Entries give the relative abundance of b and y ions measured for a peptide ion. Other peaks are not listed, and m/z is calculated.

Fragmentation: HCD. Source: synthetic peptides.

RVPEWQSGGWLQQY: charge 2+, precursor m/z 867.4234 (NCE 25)
BEGIN PEAKS
1424.707, 88.6 <b_12>
1296.648, 100.0 <b_11>
1183.564, 62.6 <b_10>
997.485, 28.6 <b_9>
796.410, 44.2 <b_6>
668.352, 28.2 <b_5>
648.828, 28.9 <b_11++>
482.272, 34.8 <b_4>
438.198, 30.6 <y_3>
310.140, 69.7 <y_2>
256.177, 89.6 <b_2>
182.081, 34.3 <y_1>
END PEAKS

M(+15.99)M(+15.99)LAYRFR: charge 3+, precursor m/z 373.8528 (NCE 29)
BEGIN PEAKS
486.758, 13.7 <y_7++>
413.240, 93.4 <y_6++>
356.698, 100.0 <y_5++>
321.180, 12.6 <y_4++>
175.119, 31.0 <y_1>
END PEAKS

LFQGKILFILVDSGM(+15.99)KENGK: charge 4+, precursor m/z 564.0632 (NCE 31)
BEGIN PEAKS
1193.583, 10.3 <y_11>
1080.499, 25.3 <y_10>
1060.655, 15.2 <b_9>
981.431, 49.8 <y_9>
947.571, 36.6 <b_8>
933.014, 11.3 <y_17++>
904.503, 3.1 <y_16++>
866.404, 24.0 <y_8>
840.455, 11.2 <y_15++>
800.503, 35.7 <b_7>
783.913, 13.5 <y_14++>
779.372, 12.5 <y_7>
727.371, 30.5 <y_13++>
714.054, 24.8 <y_19+++>
703.047, 4.7 <b_19+++>
687.419, 44.6 <b_6>
665.031, 16.5 <y_18+++>
653.837, 36.1 <y_12++>
622.345, 15.0 <y_17+++>
603.338, 5.3 <y_16+++>
597.295, 100.0 <y_11++>
575.315, 9.0 <y_5>
574.335, 12.8 <b_5>
540.753, 67.6 <y_10++>
530.831, 2.5 <b_9++>
491.219, 39.1 <y_9++>
474.289, 9.4 <b_8++>
447.220, 6.6 <y_4>
446.240, 2.5 <b_4>
433.705, 39.8 <y_8++>
400.755, 3.9 <b_7++>
389.218, 10.1 <b_3>
344.213, 3.8 <b_6++>
318.177, 12.0 <y_3>
261.160, 57.2 <b_2>
204.134, 9.3 <y_2>
147.113, 17.6 <y_1>
END PEAKS

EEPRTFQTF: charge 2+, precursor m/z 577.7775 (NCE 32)
BEGIN PEAKS
1025.505, 0.9 <y_8>
989.469, 15.8 <b_8>
896.462, 100.0 <y_7>
888.421, 61.6 <b_7>
799.410, 2.1 <y_6>
760.362, 22.4 <b_6>
613.294, 8.8 <b_5>
542.261, 1.2 <y_4>
513.256, 0.8 <y_8++>
512.246, 3.6 <b_4>
495.238, 3.1 <b_8++>
448.735, 2.5 <y_7++>
444.714, 1.6 <b_7++>
395.193, 3.5 <y_3>
267.134, 58.8 <y_2>
259.092, 22.6 <b_2>
166.086, 73.3 <y_1>
END PEAKS

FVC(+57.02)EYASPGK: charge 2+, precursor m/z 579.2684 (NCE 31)
BEGIN PEAKS
1010.461, 10.1 <y_9>
911.393, 100.0 <y_8>
751.362, 30.7 <y_7>
622.320, 34.4 <y_6>
505.734, 9.5 <y_9++>
459.256, 16.6 <y_5>
456.200, 30.9 <y_8++>
407.175, 10.2 <b_3>
388.219, 30.2 <y_4>
301.187, 68.1 <y_3>
247.144, 36.3 <b_2>
204.134, 18.1 <y_2>
147.113, 25.8 <y_1>
END PEAKS

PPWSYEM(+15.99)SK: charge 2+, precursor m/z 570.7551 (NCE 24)
BEGIN PEAKS
1043.450, 17.6 <y_8>
994.398, 4.3 <b_8>
946.398, 13.9 <y_7>
907.365, 4.3 <b_7>
760.330, 19.9 <b_6>
760.318, 19.9 <y_6>
673.286, 4.6 <y_5>
631.287, 1.6 <b_5>
522.229, 100.0 <y_8++>
510.223, 2.1 <y_4>
473.702, 9.7 <y_7++>
468.224, 2.4 <b_4>
381.192, 9.4 <b_3>
381.180, 9.4 <y_3>
234.145, 6.9 <y_2>
195.113, 4.8 <b_2>
147.113, 4.8 <y_1>
END PEAKS

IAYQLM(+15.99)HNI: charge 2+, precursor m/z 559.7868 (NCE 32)
BEGIN PEAKS
1005.482, 53.1 <y_8>
987.472, 4.0 <b_8>
934.445, 71.3 <y_7>
771.382, 23.4 <y_6>
643.323, 67.4 <y_5>
530.239, 43.4 <y_4>
476.250, 9.9 <b_4>
467.726, 7.9 <y_7++>
386.195, 4.5 <y_6++>
383.204, 100.0 <y_3>
246.145, 12.1 <y_2>
185.128, 85.5 <b_2>
132.102, 24.8 <y_1>
END PEAKS

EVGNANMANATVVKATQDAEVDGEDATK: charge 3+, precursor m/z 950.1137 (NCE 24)
BEGIN PEAKS
1449.634, 11.5 <y_14>
1378.597, 9.1 <y_13>
1310.611, 44.2 <y_26++>
1277.549, 16.6 <y_12>
1225.079, 41.8 <y_24++>
1189.561, 79.8 <y_23++>
1172.536, 6.7 <b_12>
1149.491, 19.2 <y_11>
1132.539, 48.6 <y_22++>
1067.019, 100.0 <y_21++>
1034.464, 13.4 <y_10>
1031.500, 52.1 <y_20++>
974.479, 21.4 <y_19++>
963.427, 18.4 <y_9>
938.960, 20.7 <y_18++>
888.437, 15.4 <y_17++>
838.902, 25.1 <y_16++>
834.384, 24.0 <y_8>
789.368, 34.0 <y_15++>
787.340, 8.9 <b_8>
786.396, 6.4 <b_16++>
735.316, 18.6 <y_7>
716.303, 6.7 <b_7>
639.278, 6.2 <y_12++>
620.289, 21.2 <y_6>
471.220, 16.3 <b_5>
400.183, 6.2 <b_4>
319.198, 5.8 <y_3>
248.160, 6.9 <y_2>
229.118, 19.0 <b_2>
147.113, 7.6 <y_1>
END PEAKS

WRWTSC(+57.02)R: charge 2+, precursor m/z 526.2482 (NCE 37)
BEGIN PEAKS
877.377, 6.8 <b_6>
717.347, 13.1 <b_5>
709.309, 100.0 <y_5>
630.315, 7.2 <b_4>
529.267, 3.5 <b_3>
523.229, 31.7 <y_4>
433.208, 13.4 <y_6++>
422.182, 12.5 <y_3>
343.188, 25.5 <b_2>
335.150, 5.3 <y_2>
175.119, 39.2 <y_1>
END PEAKS